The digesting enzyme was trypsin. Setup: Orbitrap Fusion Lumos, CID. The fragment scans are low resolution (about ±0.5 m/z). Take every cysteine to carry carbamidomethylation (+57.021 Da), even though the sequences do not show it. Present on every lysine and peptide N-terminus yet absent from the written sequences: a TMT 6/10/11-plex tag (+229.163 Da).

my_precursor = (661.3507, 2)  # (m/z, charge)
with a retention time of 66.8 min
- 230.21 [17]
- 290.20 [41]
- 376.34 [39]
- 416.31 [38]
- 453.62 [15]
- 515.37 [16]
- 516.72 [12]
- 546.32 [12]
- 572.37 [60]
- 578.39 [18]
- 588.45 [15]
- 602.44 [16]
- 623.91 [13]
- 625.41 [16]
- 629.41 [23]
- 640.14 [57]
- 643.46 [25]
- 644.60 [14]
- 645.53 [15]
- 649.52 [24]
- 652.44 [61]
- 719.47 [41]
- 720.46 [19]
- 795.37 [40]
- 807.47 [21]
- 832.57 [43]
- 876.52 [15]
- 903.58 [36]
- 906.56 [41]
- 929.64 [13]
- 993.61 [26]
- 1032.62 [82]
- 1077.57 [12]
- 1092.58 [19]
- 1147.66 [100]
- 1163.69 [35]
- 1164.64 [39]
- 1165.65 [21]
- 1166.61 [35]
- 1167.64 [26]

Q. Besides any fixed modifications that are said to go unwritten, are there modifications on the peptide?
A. No reportable modification.

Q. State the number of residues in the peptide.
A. 10 amino acid residues.

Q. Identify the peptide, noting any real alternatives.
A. {"GEVGFLAEDR": "99%"}

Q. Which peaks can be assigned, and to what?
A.
y2 290.20
y7 807.47
y8 906.56
b2 416.31
b3 515.37
b4 572.37
b5 719.47
b6 832.57
b7 903.58
b8 1032.62
b9 1147.66
precursor-H2O++ 652.44
b5 M+1 720.46

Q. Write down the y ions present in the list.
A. y2, y7 and y8.

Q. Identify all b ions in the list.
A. b2, b3, b4, b5, b6, b7, b8 and b9.

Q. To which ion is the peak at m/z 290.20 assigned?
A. m/z 290.20 is labelled y2, which refers to the last 2 residues (DR), charge 1+.